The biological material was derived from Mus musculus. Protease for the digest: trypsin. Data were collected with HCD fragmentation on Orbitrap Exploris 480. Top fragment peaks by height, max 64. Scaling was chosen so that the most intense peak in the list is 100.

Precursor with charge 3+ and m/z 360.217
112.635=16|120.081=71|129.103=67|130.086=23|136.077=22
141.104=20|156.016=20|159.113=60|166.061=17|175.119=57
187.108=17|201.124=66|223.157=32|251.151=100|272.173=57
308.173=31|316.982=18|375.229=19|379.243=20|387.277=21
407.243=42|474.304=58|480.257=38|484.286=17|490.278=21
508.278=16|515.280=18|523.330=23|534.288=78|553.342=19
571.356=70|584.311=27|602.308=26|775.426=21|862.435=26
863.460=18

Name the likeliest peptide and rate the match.
HLGVTPSVLR 0.99

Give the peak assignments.
- y1, 175.119
- a2, 223.157
- b2, 251.151
- b3, 308.173
- y3, 387.277
- b4, 407.243
- y4, 474.304
- b5-H2O, 490.278
- y5-H2O, 553.342
- y5, 571.356

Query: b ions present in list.
b2, b3 and b4.

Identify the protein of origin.
Tripeptidyl-peptidase 1 (Tpp1, O89023), residues 196 to 205.

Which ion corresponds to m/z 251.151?
The ion b2 accounts for m/z 251.151: the first 2 residues (HL), charge 1+.